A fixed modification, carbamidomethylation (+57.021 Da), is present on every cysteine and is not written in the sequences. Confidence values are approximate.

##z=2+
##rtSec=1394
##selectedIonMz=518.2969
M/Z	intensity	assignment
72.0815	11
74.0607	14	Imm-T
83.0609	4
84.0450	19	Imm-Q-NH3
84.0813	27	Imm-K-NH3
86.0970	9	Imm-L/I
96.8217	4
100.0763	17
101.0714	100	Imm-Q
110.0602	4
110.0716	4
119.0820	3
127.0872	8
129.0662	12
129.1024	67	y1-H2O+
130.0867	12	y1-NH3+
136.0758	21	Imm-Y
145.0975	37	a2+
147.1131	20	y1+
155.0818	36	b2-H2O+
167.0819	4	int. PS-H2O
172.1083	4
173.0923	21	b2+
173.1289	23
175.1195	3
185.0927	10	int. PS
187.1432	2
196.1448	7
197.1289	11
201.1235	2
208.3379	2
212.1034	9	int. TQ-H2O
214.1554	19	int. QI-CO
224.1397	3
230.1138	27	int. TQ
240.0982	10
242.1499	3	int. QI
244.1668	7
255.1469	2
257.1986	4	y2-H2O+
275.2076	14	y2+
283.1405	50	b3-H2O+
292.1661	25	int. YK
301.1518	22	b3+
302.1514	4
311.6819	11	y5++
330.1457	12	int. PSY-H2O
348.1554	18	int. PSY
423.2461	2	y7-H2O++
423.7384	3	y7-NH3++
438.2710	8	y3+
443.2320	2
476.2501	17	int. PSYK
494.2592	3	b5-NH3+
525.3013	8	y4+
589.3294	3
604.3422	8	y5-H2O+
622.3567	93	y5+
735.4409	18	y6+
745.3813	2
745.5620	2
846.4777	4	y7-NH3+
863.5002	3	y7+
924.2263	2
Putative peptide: ATQIPSYKK
Assignment confidence: 0.99
Formula: C47H78N12O14
Matched intensity: 83%
Bond coverage: 7 of 8
Source protein: Prostatic acid phosphatase (ACP3, P15309)
Residues: 274-282
Observed mass: 1034.579 Da

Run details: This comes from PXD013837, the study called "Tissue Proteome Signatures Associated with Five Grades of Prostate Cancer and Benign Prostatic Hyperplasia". Organism(s): Homo sapiens. Recorded for this sample: material: prostate tissue; clinical group: benign prostatic hyperplasia. Digested with trypsin. Instrument: Q Exactive; fragmentation: HCD.